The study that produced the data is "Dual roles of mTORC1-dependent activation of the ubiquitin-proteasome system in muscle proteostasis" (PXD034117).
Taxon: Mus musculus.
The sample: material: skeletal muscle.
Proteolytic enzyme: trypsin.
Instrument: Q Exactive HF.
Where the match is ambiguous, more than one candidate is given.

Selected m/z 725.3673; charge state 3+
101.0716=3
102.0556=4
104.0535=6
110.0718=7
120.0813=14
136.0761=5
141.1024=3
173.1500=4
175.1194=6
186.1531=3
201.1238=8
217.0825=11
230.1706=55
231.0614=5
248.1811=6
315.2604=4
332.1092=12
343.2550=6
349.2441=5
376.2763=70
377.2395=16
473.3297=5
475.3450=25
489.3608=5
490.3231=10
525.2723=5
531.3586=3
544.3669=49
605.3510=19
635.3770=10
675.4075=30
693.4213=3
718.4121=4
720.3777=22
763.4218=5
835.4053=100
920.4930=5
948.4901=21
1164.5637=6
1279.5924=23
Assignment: [+229.1629]-FLDDDLTDDIM[+15.9949]C[+57.0215]VK[+229.1629]
Estimated probability: 99%
Other candidates: none close
Modified residues: a TMT 6/10/11-plex tag on the N-terminus, oxidation on M11, carbamidomethylation on C12 and a TMT 6/10/11-plex tag on K14
Monoisotopic mass: 2173.0689 Da
Precursor mass error: +5.2 ppm
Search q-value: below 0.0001
Source protein: Alpha-lactalbumin (LALBA, P00711)
Location: 99-112
Observed mass: 2173.080 Da
Order not fixed by the main ion series: T7-D8, I10-M11
Marked peaks: 835.4053 = b5, 376.2763 = y1, 230.1706 = cleaved tag, 475.3450 = y2, 1279.5924 = b9, 720.3777 = b4, 948.4901 = b6, 605.3510 = b3, 377.2395 = b1, 120.0813 = immonium F, 332.1092 = internal TDD, 217.0825 = internal TD, 490.3231 = b2, 635.3770 = y3, 104.0535 = immonium M, 1164.5637 = b8, 231.0614 = internal DD, 349.2441 = a1, 920.4930 = a6, 718.4121 = y4-CH4SO